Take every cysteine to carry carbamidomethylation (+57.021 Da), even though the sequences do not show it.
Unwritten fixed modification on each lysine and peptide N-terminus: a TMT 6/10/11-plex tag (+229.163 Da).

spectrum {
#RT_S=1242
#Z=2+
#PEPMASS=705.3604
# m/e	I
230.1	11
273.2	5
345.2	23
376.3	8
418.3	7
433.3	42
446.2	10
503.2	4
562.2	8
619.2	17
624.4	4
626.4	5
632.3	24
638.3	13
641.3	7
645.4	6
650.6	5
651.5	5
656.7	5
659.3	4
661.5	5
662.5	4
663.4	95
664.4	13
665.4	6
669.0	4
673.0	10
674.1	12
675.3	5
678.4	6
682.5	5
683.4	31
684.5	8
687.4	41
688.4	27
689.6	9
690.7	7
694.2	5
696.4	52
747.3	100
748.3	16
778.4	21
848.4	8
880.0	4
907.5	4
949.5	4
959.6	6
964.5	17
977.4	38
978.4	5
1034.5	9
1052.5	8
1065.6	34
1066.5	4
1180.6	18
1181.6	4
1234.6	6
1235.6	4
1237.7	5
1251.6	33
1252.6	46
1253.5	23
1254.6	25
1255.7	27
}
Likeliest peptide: DTGEN[Deamidated]TEGK (very strong, 99%)
Modified residues: deamidation on N5 | Molecular formula: C52[13C]8H98N12[15N]2O24 | Intensity explained: 54% | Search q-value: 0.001 | Taxon: Mus musculus | Residues whose order the peaks leave open: none
Annotated peaks:
- b1, 345.2
- y1, 376.3
- a2, 418.3
- y2, 433.3
- b2, 446.2
- b3, 503.2
- y3, 562.2
- b4, 632.3
- y4-H2O, 645.4
- y4, 663.4
- y4+i, 664.4
- precursor-H2O²⁺, 696.4
- b5, 747.3
- b5+i, 748.3
- y5, 778.4
- b6, 848.4
- y6, 907.5
- a7, 949.5
- y7, 964.5
- b7, 977.4
- b7+i, 978.4
- b8, 1034.5
- y8, 1065.6
- y8+i, 1066.5

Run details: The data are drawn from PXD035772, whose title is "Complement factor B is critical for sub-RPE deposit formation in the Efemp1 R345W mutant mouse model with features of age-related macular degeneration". This sample is of Mus musculus origin. Digested with trypsin. Peptides were fragmented with CID and the spectra were recorded on Orbitrap Fusion Lumos. The fragment scans are low resolution (about ±0.5 m/z).